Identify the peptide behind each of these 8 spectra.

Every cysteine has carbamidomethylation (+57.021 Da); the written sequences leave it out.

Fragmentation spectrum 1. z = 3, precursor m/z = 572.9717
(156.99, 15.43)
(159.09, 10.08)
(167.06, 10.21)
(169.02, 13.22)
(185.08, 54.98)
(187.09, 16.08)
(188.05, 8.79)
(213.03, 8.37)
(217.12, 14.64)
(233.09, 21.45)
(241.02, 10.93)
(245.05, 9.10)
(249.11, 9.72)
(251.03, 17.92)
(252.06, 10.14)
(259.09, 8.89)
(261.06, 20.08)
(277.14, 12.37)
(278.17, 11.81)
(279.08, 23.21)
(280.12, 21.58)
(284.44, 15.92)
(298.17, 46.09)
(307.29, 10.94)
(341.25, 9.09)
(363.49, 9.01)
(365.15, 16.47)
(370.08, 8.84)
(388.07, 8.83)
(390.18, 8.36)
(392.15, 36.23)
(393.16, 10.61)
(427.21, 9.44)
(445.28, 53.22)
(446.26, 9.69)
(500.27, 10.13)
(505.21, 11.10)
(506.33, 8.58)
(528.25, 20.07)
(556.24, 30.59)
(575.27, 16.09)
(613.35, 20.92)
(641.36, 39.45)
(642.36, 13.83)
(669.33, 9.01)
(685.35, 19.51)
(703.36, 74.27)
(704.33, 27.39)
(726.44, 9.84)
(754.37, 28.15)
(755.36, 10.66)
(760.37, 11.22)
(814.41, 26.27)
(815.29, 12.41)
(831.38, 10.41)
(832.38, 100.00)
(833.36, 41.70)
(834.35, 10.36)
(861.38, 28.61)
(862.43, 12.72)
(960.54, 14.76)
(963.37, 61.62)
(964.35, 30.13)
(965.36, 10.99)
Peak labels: y(1) 185.08, y(2) 298.17, y(3) 445.28, y(5) 703.36, y(6) 832.38, y(7) 963.37, b(3) 365.15, b(4) 528.25, b(5) 641.36, b(6) 754.37, y(1)-18 167.06, y(3)-18 427.21, y(4)-18 556.24, y(5)-18 685.35, b(2)-17 233.09, a(4) 500.27, a(5) 613.35, y(3) iso1 446.26, b(5) iso1 642.36, y(5) iso1 704.33, b(6) iso1 755.36, y(6) iso1 833.36, y(7) iso1 964.35
Candidates:
1) IK[Label:13C(6)15N(2)]DYLLMEEEFIR[Label:13C(6)15N(4)]: 0.99
Mods: a heavy SILAC label on K2 and a heavy SILAC label on R13
Molecular formula: C66[13C]12H123N11[15N]6O23S
Precursor error: +0.6 ppm
Matched intensity: 58%
Cleavages seen: 9 of 12
Neutral mass: 1715.893 Da

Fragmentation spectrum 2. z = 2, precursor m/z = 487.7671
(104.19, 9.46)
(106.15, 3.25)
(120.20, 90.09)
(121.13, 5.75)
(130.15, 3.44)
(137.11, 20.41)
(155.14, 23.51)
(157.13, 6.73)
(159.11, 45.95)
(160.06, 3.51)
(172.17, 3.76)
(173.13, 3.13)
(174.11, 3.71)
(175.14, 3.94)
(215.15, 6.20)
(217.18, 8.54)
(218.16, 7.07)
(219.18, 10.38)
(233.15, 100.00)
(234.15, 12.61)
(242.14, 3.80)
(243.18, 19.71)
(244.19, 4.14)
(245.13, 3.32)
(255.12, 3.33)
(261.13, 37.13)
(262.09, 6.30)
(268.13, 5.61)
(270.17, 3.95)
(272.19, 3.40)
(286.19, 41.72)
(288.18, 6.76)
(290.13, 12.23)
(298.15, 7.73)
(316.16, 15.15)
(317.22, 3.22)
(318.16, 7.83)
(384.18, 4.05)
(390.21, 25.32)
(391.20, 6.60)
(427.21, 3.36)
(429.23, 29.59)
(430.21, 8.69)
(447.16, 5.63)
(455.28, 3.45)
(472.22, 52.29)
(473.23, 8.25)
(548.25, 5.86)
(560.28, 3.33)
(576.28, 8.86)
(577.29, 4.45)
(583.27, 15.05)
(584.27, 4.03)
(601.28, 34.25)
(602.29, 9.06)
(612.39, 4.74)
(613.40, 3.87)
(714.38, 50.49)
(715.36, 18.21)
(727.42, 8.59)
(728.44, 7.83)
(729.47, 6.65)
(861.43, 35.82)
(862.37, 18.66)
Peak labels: y(1) 155.14, y(2) 286.19, y(3) 472.22, y(4) 601.28, y(5) 714.38, y(6) 861.43, b(2) 261.13, y(1)-18 137.11, y(2)-18 268.13, y(3)-17 455.28, y(4)-18 583.27, b(2)-18 243.18, a(2) 233.15, M immonium 104.19, F immonium 120.20, W immonium 159.11, y(3) iso1 473.23, y(4) iso1 602.29, y(5) iso1 715.36, y(6) iso1 862.37
Candidates:
1) IFIEWMK[Label:13C(6)15N(2)]: 0.99
Mods: a heavy SILAC label on K7
Molecular formula: C42[13C]6H71N7[15N]2O10S
Precursor error: +1.0 ppm
Matched intensity: 68%
Cleavages seen: 6 of 6
Neutral mass: 973.520 Da

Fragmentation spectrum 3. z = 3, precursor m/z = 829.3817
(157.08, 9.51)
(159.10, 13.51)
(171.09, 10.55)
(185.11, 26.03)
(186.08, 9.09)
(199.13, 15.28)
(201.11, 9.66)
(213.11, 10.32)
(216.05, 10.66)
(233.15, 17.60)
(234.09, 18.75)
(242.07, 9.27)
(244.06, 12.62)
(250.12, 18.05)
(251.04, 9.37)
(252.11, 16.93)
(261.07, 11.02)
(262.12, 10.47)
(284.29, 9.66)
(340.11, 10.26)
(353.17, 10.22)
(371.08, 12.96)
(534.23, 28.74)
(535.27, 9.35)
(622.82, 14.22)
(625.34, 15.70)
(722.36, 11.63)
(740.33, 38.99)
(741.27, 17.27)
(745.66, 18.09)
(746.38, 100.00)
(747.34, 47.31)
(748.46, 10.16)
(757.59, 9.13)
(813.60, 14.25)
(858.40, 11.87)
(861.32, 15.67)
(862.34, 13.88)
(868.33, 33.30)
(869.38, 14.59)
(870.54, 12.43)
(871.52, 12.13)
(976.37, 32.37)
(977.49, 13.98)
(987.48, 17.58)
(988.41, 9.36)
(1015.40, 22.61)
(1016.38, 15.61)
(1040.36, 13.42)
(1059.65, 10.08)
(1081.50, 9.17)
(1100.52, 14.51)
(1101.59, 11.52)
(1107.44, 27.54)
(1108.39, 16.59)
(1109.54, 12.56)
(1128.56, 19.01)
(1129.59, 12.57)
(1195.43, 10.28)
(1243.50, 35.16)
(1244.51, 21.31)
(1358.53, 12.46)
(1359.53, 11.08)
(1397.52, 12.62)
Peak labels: y(1) 185.11, y(2) 371.08, y(3) 534.23, y(5) 746.38, y(6) 861.32, y(7) 976.37, y(8) 1107.44, y(10) 1358.53, b(5) 625.34, b(6) 740.33, b(7) 868.33, b(8) 1015.40, b(9) 1128.56, b(13)^2 813.60, y(2)-18 353.17, b(2)-18 250.12, b(6)-18 722.36, a(8) 987.48, y(9) or b(10) 1243.50, W immonium 159.10, y(3) iso1 535.27, b(6) iso1 741.27, y(5) iso1 747.34, b(7) iso1 869.38, y(7) iso1 977.49, b(8) iso1 1016.38, y(8) iso1 1108.39, b(9) iso1 1129.59, y(10) iso1 1359.53
Candidates:
1) TR[Label:13C(6)15N(4)]DELDQFLDK[Label:13C(6)15N(2)]MDDPDYWR[Label:13C(6)15N(4)]: 0.99
Mods: a heavy SILAC label on R2, a heavy SILAC label on K11 and a heavy SILAC label on R19
Molecular formula: C89[13C]18H156N18[15N]10O37S
Precursor error: +0.7 ppm
Matched intensity: 61%
Cleavages seen: 12 of 18
Neutral mass: 2485.123 Da

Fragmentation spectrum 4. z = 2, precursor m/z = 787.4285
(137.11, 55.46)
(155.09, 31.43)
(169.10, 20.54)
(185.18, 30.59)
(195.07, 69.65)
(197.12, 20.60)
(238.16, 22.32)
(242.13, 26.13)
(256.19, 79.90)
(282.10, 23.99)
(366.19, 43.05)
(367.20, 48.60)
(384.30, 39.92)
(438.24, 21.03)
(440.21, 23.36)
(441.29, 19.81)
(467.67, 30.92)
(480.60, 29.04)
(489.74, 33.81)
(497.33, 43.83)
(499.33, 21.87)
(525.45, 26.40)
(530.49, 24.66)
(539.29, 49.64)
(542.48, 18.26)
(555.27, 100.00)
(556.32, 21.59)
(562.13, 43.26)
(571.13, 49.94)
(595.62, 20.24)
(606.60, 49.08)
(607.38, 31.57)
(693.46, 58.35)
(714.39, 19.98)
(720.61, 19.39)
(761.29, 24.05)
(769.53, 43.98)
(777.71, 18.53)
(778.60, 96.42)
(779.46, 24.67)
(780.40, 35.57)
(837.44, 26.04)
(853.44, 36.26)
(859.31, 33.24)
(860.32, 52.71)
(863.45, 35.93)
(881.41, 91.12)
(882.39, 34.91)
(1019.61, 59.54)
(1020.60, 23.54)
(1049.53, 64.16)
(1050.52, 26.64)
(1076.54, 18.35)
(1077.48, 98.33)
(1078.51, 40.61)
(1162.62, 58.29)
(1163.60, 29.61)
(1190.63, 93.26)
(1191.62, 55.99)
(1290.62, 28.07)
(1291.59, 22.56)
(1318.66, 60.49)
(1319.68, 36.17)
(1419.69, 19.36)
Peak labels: y(1) 155.09, y(2) 256.19, y(3) 384.30, y(4) 497.33, y(6) 693.46, y(9) 1019.61, b(3) 440.21, b(4) 555.27, b(6) 780.40, b(7) 881.41, b(8)^2 489.74, b(9) 1077.48, b(9)^2 539.29, b(10) 1190.63, b(11) 1318.66, b(12) 1419.69, y(1)-18 137.11, y(2)-18 238.16, b(7)-18 863.45, p-18^2 778.60, b(4) iso1 556.32, b(7) iso1 882.39, y(9) iso1 1020.60, b(9) iso1 1078.51, b(10) iso1 1191.62, b(11) iso1 1319.68
Candidates:
1) ICR[Label:13C(6)15N(4)]DPQTPVLQTK[Label:13C(6)15N(2)]: 0.99
Mods: a heavy SILAC label on R3 and a heavy SILAC label on K13
Molecular formula: C54[13C]12H114N14[15N]6O21S
Precursor error: +0.7 ppm
Matched intensity: 52%
Cleavages seen: 9 of 12
Neutral mass: 1572.842 Da

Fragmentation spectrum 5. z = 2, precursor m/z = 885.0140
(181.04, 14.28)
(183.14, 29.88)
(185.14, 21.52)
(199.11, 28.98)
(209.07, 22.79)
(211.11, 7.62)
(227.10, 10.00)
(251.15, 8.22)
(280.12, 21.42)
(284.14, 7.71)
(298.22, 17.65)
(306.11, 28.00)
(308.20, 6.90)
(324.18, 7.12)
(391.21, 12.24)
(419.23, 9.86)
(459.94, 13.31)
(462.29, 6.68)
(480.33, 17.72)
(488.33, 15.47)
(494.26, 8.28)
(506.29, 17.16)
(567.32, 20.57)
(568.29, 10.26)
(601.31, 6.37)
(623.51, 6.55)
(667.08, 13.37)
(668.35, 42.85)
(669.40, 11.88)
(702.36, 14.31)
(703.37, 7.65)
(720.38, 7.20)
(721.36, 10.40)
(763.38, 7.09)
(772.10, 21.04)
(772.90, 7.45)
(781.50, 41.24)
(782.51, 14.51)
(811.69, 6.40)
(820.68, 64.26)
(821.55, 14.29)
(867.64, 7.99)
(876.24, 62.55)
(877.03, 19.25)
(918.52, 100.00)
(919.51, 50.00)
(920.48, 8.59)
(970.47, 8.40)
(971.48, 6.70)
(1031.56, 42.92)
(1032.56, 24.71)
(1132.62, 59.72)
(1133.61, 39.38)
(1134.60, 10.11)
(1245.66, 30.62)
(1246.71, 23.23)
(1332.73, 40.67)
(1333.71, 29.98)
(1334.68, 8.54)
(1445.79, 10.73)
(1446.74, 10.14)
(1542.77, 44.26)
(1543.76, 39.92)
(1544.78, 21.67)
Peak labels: y(1) 185.14, y(2) 284.14, y(4) 480.33, y(5) 567.32, y(6) 668.35, y(7) 781.50, y(8) 918.52, y(8)^2 459.94, y(9) 1031.56, y(10) 1132.62, y(11) 1245.66, y(11)^2 623.51, y(12) 1332.73, y(12)^2 667.08, y(13) 1445.79, y(14) 1542.77, y(14)^2 772.10, y(15)^2 820.68, b(2) 227.10, b(3) 324.18, y(4)-18 462.29, y(7)-18 763.38, b(2)-18 209.07, b(3)-18 306.11, b(4)-18 419.23, b(5)-18 506.29, b(7)-18 720.38, b(7)-17 721.36, b(9)-18 970.47, a(2) 199.11, p-18^2 876.24, y(5) iso1 568.29, y(6) iso1 669.40, y(7) iso1 782.51, y(8) iso1 919.51, y(9) iso1 1032.56, y(10) iso1 1133.61, y(11) iso1 1246.71, y(12) iso1 1333.71, y(13) iso1 1446.74, y(14) iso1 1543.76
Candidates:
1) EPPLSLTIHLTSPVVR[Label:13C(6)15N(4)]: 0.99
Mods: a heavy SILAC label on R16
Molecular formula: C74[13C]6H135N17[15N]4O23
Precursor error: +0.7 ppm
Matched intensity: 79%
Cleavages seen: 14 of 15
Neutral mass: 1768.013 Da

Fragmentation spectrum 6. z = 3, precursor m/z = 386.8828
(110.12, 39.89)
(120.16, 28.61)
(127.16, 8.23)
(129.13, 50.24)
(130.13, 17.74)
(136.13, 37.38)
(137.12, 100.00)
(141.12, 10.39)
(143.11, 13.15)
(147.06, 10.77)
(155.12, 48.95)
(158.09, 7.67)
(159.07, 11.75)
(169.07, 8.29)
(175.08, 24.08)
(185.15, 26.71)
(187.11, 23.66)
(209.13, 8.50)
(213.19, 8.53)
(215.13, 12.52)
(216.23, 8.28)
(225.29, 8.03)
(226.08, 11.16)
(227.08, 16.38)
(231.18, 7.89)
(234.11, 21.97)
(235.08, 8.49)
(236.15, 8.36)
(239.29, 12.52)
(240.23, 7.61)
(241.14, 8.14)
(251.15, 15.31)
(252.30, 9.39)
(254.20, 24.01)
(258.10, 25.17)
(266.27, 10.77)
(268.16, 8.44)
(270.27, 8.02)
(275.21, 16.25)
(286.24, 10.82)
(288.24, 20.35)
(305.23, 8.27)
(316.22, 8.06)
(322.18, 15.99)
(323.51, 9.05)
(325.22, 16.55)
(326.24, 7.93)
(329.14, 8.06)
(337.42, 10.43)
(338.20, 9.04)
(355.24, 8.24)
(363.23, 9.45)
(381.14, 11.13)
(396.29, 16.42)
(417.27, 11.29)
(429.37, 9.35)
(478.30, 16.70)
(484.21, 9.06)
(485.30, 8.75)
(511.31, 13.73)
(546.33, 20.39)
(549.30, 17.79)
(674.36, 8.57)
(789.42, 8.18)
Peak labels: y(1) 155.12, y(2) 254.20, y(3) 325.22, y(4) 396.29, y(5) 511.31, b(2) 169.07, b(3) 305.23, b(5) 549.30, b(5)^2 275.21, y(1)-18 137.12, b(4)-17 417.27, a(2) 141.12, y(7)^2 or y(10)^3 363.23, p-18^3 381.14
Candidates:
1) APK[Label:13C(6)15N(2)]EDVDAAVK[Label:13C(6)15N(2)]: 0.99
Mods: a heavy SILAC label on K3 and a heavy SILAC label on K11
Molecular formula: C37[13C]12H83N9[15N]4O18
Precursor error: +0.2 ppm
Matched intensity: 30%
Cleavages seen: 8 of 10
Neutral mass: 1157.627 Da

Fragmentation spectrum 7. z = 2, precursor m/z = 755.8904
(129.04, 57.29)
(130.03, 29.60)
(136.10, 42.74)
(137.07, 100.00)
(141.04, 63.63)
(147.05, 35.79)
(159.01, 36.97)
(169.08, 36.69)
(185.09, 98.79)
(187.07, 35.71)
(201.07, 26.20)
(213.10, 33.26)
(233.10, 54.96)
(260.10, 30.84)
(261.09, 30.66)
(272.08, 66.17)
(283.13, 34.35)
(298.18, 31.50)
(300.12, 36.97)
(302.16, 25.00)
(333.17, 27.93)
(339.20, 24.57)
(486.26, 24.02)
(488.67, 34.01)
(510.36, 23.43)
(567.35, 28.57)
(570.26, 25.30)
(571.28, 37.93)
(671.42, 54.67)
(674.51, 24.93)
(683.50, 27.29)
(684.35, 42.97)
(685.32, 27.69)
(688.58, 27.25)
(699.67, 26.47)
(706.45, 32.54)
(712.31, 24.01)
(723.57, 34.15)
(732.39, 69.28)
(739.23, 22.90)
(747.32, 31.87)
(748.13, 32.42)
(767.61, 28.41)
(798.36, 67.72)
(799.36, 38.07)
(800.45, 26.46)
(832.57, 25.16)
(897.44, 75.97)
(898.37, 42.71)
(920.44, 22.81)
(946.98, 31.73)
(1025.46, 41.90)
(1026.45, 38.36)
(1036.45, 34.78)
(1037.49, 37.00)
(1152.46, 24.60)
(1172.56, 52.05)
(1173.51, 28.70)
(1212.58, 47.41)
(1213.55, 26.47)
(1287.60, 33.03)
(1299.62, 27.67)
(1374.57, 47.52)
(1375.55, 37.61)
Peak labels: y(1) 185.09, y(2) 272.08, y(5) 571.28, y(6) 684.35, y(7) 798.36, y(8) 897.44, y(9) 1025.46, y(10) 1172.56, y(11) 1287.60, y(12) 1374.57, b(3) 339.20, b(4) 486.26, b(9)-18 1036.45, y(7) iso1 799.36, y(8) iso1 898.37, y(10) iso1 1173.51, y(12) iso1 1375.55
Candidates:
1) K[Label:13C(6)15N(2)]SDFQVNLNNASR[Label:13C(6)15N(4)]: 0.99
Mods: a heavy SILAC label on K1 and a heavy SILAC label on R13
Molecular formula: C50[13C]12H101N15[15N]6O22
Precursor error: +0.5 ppm
Matched intensity: 32%
Cleavages seen: 10 of 12
Neutral mass: 1509.766 Da

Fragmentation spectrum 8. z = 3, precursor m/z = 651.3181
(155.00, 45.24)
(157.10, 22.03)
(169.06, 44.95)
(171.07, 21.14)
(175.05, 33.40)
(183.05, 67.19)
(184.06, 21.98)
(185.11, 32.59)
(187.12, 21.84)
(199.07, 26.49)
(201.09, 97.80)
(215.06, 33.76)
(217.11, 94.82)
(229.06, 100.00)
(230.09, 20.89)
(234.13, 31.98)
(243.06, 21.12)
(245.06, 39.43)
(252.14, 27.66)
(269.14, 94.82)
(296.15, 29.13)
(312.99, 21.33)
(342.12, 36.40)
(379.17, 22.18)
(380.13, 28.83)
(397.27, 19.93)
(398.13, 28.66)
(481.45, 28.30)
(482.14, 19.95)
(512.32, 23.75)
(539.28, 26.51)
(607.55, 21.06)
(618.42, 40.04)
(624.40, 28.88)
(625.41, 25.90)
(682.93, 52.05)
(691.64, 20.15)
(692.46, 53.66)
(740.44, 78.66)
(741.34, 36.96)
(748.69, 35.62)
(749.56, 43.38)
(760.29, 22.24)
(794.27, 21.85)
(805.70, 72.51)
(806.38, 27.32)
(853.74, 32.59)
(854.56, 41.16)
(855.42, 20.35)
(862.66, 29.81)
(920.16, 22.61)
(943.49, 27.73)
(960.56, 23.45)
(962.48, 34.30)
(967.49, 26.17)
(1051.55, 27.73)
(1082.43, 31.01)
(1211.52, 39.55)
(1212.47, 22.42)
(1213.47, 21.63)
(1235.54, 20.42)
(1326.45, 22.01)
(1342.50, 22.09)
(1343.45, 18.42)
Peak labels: y(1) 155.00, y(2) 269.14, y(3) 398.13, y(8) 962.48, y(8)^2 482.14, y(9)^2 539.28, y(11) 1235.54, y(11)^2 618.42, y(12)^2 682.93, y(13)^2 740.44, y(14)^2 805.70, y(15)^2 862.66, y(16)^2 920.16, b(2) 229.06, b(3) 342.12, b(12) 1342.50, y(2)-17 252.14, y(3)-18 380.13, a(2) 201.09, b(12) iso1 1343.45
Candidates:
1) LDLMDEGTDAR[Label:13C(6)15N(4)]DVLENK[Label:13C(6)15N(2)]: 0.99
Mods: a heavy SILAC label on R11 and a heavy SILAC label on K17
Molecular formula: C67[13C]12H132N16[15N]6O32S
Precursor error: +0.1 ppm
Matched intensity: 40%
Cleavages seen: 12 of 16
Neutral mass: 1950.932 Da

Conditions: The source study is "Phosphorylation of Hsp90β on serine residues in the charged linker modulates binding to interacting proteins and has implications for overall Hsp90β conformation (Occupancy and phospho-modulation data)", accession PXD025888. This one is from Homo sapiens. The spectra were recorded on Orbitrap Fusion. Fragment masses are of low resolution, good to about 0.5 m/z.